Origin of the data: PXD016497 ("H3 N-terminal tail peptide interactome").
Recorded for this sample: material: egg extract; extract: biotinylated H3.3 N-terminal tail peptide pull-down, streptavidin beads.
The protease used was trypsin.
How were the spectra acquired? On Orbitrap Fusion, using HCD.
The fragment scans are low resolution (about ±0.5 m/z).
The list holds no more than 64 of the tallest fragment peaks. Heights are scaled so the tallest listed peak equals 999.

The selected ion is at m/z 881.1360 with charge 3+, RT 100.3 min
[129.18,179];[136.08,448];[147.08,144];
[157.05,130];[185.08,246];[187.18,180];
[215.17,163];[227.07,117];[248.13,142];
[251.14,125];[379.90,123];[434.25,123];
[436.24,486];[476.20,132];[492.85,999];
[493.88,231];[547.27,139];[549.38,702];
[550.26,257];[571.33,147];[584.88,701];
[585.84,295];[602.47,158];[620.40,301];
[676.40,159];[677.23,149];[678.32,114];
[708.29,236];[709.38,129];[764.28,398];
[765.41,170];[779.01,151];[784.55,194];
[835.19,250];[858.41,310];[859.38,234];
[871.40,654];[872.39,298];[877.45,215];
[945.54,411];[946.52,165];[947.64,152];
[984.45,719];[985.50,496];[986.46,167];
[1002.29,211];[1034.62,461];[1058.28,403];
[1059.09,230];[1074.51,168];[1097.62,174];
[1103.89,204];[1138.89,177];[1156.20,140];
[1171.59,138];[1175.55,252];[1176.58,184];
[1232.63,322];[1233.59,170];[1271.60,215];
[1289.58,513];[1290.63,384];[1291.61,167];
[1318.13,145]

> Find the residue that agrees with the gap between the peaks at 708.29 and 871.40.
gap=163.11; residue=tyrosine (Y); residue mass=163.06

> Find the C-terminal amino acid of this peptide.
Lysine [K].

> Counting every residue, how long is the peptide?
Number of residues: 25.

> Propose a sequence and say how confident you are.
M(ox)RYVAAYLLAALGGTESPTIADLTK (0.99)

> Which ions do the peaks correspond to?
136.08 (immonium Y) | 147.08 (y1) | 248.13 (y2) | 436.24 (b7^2) | 476.20 (y4) | 492.85 (b8^2) | 547.27 (y5) | 549.38 (b9^2) | 584.88 (b10^2) | 620.40 (b11^2) | 708.29 (b6) | 709.38 (b6+i) | 784.55 (b15^2) | 858.41 (y8) | 871.40 (b7) | 872.39 (b7+i) | 945.54 (y9) | 946.52 (y9+i) | 984.45 (b8) | 985.50 (b8+i) | 1074.51 (y10) | 1097.62 (b9) | 1175.55 (y11) | 1176.58 (y11+i) | 1232.63 (y12) | 1233.59 (y12+i) | 1271.60 (y13-H2O) | 1289.58 (y13) | 1290.63 (y13+i)